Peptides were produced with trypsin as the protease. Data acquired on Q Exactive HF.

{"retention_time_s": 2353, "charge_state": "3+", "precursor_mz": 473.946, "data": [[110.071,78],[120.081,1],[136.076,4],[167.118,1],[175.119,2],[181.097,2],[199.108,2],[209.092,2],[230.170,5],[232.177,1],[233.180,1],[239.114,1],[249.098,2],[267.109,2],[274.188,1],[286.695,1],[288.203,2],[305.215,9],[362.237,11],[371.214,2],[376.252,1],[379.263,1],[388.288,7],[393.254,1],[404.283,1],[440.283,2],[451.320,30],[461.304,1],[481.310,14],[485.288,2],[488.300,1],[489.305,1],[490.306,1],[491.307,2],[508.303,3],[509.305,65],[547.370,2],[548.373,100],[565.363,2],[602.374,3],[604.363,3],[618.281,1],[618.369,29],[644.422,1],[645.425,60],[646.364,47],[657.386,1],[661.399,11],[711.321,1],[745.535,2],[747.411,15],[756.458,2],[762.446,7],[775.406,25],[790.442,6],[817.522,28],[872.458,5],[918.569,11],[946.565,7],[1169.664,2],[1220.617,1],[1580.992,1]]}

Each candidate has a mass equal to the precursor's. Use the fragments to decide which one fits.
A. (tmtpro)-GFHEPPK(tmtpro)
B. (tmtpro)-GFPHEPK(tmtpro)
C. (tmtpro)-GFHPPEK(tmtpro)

A fits best.

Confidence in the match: firm
Interpreted peaks:
mz,ion
110.071,imm H
120.081,imm F
239.114,internal HE-CO
249.098,internal HE-H2O
267.109,internal HE
305.215,tag ion
362.237,b1
451.320,y1
481.310,a2
509.305,b2
548.373,y2
618.369,a3
645.425,y3
646.364,b3
747.411,a4
756.458,y4-H2O
775.406,b4
872.458,b5